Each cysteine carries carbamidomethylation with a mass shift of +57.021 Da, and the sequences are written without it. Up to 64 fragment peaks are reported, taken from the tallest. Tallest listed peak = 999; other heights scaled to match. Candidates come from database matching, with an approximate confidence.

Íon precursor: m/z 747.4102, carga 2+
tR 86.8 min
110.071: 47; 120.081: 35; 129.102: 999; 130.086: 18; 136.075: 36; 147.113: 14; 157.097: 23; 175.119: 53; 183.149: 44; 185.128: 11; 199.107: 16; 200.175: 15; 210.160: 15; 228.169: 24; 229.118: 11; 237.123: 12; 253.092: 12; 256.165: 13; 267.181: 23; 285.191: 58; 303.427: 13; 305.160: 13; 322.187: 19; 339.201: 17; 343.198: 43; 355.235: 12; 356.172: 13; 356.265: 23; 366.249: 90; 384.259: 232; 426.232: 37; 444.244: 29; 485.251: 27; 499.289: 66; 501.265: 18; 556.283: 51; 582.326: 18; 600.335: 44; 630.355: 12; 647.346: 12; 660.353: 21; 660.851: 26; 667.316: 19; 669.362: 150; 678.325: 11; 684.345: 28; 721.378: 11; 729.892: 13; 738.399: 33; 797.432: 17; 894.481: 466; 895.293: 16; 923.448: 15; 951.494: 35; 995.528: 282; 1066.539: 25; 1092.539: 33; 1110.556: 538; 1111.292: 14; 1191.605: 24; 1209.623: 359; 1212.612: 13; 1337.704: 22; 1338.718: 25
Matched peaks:
- 175.119: y(1)
- 322.187: y(2)
- 485.251: y(3)
- 556.283: y(4)
- 684.345: y(5)
- 797.432: y(6)
- 894.481: y(7)
- 995.528: y(8)
- 1110.556: y(9)
- 1209.623: y(10)
- 669.362: y(11)^2
- 157.097: b(2)
- 285.191: b(3)
- 384.259: b(4)
- 499.289: b(5)
- 600.335: b(6)
- 660.353: b(12)^2
- 305.160: y(2)-NH3
- 667.316: y(5)-NH3
- 1092.539: y(9)-H2O
- 1191.605: y(10)-H2O
- 660.851: y(11)-NH3^2
- 267.181: b(3)-H2O
- 366.249: b(4)-H2O
- 582.326: b(6)-H2O
- 129.102: a(2)
- 356.265: a(4)
- 738.399: precursor-H2O^2
- 199.107: int TP
- 200.175: int VK-CO
- 228.169: int VK
- 339.201: int PLQ
- 343.198: int KVD
- 444.244: int KVDT
- 120.081: Imm-F
- 136.075: Imm-Y
Ranked matches: {"GVKVDTPLQAYFR": "confident"}
Modified residues: none | Formula: C69H108N18O19 | Calculated mass: 1492.8038 Da | Error: +1.4 ppm | Share of listed intensity explained: 88% | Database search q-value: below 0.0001 | Protein's organism: Bacillus atrophaeus | Precursor neutral mass: 1492.806 Da | Order taken from the database: G1-V2

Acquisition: The sample derives from Bacillus atrophaeus ATCC 9372. Experimental condition: strain: ATCC 9372; material: spores; extract: SDS-PAGE single band, trypsin digest. Proteins were cut into peptides with trypsin. MS/MS acquired on Q Exactive HF.